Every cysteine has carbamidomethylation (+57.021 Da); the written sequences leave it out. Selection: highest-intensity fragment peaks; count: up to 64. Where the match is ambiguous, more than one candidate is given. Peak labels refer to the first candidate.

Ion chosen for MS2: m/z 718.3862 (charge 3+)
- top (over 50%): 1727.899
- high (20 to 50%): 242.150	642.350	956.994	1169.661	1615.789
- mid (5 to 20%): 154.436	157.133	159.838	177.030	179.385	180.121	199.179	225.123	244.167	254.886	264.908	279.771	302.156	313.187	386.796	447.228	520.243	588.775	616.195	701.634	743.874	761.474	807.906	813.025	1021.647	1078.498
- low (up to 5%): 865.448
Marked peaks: b2-NH3 225.12; b2 242.15; b3 313.19; y11²⁺ 642.35; y14²⁺ 807.91; y10 1169.66; y15 1727.90
First choice: IQAILESDNPEEALRDLVK - probable, 90%
Mods: none; Calculated monoisotopic mass: 2152.1376 Da; Error: -0.4 ppm; Share of listed intensity explained: 42%; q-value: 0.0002; Source protein: Uncharacterized protein (CAALFM_C207000WA, A0A1D8PHS4); Position in protein: 182-200; Organism: Candida albicans; Observed mass: 2152.137 Da; Stretches of unproven order: I1-Q2, E6-D8, P10-K19

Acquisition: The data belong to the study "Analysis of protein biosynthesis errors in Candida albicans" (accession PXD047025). Taxon: Candida albicans. Sample conditions: strain: T0; genotype: wild type; material: cells; medium: YPD; time: exponential phase (OD 1.0-1.5). The protein sample was treated with trypsin for digestion. Instrument = Q Exactive.